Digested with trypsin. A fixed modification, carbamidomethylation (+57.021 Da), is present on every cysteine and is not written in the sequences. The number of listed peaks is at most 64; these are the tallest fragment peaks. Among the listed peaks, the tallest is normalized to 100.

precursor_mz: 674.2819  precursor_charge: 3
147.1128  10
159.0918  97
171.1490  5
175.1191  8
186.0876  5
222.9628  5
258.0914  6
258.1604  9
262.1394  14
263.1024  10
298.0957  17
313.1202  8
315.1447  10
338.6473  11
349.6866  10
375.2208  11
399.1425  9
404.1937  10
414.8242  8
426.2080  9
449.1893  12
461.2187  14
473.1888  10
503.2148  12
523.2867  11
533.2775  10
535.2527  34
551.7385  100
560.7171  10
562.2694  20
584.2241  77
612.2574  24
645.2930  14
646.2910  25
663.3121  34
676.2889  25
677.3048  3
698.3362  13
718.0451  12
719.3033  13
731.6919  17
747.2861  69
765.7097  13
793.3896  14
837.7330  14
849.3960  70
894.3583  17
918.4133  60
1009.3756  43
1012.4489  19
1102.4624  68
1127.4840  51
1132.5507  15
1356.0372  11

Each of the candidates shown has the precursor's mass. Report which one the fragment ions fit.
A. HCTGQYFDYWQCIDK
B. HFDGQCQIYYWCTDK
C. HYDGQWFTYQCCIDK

Option: A; peptide: HCTGQYFDYWQCIDK. How many b and y ions match? 15 for A, 2 for B and 4 for C.

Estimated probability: 0.99
Identified fragments: 147.1128 (y1) | 159.0918 (imm(W)) | 186.0876 (int. GQ) | 262.1394 (y2) | 263.1024 (int. FD) | 298.0957 (b2) | 315.1447 (int. WQ) | 375.2208 (y3) | 399.1425 (b3) | 535.2527 (y4) | 584.2241 (b5) | 645.2930 (y5-H2O) | 646.2910 (y5-NH3) | 663.3121 (y5) | 719.3033 (y10^2) | 747.2861 (b6) | 849.3960 (y6) | 894.3583 (b7) | 1009.3756 (b8) | 1012.4489 (y7) | 1127.4840 (y8)